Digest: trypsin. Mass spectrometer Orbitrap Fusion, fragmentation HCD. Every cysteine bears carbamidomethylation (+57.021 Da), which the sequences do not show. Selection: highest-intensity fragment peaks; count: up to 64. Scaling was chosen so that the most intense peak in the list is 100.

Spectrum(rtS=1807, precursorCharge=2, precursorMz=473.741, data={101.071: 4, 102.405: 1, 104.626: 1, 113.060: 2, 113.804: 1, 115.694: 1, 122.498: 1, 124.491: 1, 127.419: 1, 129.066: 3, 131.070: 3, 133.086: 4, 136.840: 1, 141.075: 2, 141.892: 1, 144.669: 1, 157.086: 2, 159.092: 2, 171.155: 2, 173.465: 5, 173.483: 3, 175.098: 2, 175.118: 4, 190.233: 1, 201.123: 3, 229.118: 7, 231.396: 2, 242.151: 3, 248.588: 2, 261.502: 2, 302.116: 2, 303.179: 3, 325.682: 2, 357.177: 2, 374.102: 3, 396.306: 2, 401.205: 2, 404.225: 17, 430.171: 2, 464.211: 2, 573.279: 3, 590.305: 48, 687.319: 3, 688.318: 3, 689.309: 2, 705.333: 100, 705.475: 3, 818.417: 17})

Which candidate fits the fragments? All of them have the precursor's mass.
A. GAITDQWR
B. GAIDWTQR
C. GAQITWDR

B
Matched ions (b and y): 5 for A, 9 for B and 3 for C.

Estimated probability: 99%
Fragment matches: a2 (101.071), b2 (129.066), immonium W (159.092), y1 (175.118), int ID-CO (201.123), int ID (229.118), b3 (242.151), int DW (302.116), y2 (303.179), b4 (357.177), y3 (404.225), y4-NH3 (573.279), y4 (590.305), y5-H2O (687.319), y5 (705.333), y6 (818.417)